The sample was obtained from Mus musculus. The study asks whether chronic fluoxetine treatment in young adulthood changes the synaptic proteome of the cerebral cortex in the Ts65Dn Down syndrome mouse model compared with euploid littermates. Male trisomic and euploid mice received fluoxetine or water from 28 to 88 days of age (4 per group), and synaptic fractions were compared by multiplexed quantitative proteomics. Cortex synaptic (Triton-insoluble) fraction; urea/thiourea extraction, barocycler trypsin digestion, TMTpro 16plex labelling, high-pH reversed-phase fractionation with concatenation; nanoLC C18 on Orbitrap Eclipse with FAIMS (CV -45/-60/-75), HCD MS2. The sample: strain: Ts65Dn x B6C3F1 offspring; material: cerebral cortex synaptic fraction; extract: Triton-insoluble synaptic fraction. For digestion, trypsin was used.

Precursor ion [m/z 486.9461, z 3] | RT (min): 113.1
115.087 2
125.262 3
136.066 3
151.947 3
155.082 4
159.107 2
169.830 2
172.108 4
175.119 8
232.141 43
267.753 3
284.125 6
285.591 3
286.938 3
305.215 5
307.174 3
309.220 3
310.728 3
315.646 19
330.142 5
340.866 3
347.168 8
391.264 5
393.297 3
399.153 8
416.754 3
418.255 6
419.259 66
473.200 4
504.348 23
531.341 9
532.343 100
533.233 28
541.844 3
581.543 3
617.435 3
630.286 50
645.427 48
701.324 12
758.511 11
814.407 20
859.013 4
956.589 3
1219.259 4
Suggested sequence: [TMTpro]-NLILAPGEDGR
Confidence in the match: 0.99
Could also be: nothing close
Modifications: a TMTpro tag on the N-terminus
Elemental formula: C57[13C]7H108N16[15N]2O20
Intensity explained: 85%
Cleavages seen: 9 of 10
Protein match: Neurofascin (Nfasc, Q810U3)
Protein positions: 345-355
Species: Mus musculus
Fragment ions:
| m/z | ion |
|---|---|
| 155.082 | int PG |
| 175.119 | y1 |
| 232.141 | y2 |
| 284.125 | int PGE |
| 305.215 | cleaved tag |
| 315.646 | y6^2 |
| 330.142 | y3-NH3 |
| 347.168 | y3 |
| 391.264 | a1 |
| 399.153 | int PGED |
| 419.259 | b1 |
| 504.348 | a2 |
| 532.343 | b2 |
| 533.233 | y5 |
| 617.435 | a3 |
| 630.286 | y6 |
| 645.427 | b3 |
| 701.324 | y7 |
| 758.511 | b4 |
| 814.407 | y8 |